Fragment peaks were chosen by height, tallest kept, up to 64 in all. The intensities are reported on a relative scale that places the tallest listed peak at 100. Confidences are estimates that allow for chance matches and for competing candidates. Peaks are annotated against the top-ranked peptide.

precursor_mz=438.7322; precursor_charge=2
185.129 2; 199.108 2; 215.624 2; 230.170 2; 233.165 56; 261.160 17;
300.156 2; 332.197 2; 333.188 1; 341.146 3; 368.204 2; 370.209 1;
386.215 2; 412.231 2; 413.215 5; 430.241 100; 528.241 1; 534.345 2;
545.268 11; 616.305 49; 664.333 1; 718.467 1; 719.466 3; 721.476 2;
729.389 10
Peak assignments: y4 at 430.241, a2 at 233.165, y6 at 616.305, b2 at 261.160, y5 at 545.268, y7 at 729.389, y4-NH3 at 413.215, y4++ at 215.624, y4-H2O at 412.231, LAD internal at 300.156, LA internal at 185.129, b3 at 332.197, PT internal at 199.108, y5-NH3 at 528.241, y3 at 333.188
Leading candidate: FLADPTGR - 99%
Modifications: none
Molecular formula: C39H61N11O12
Theoretical neutral mass: 875.4501 Da
Explained intensity: 93%
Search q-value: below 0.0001
Species: Chaetomium thermophilum
Observed mass: 875.450 Da
Stretches of unproven order: T6-R8

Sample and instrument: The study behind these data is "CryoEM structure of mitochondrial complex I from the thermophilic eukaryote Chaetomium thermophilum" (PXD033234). The analysed material came from Thermochaetoides thermophila. Sample conditions: material: purified mitochondrial complex I. Digestion enzyme: trypsin. Data were collected with HCD fragmentation on Orbitrap Fusion Lumos.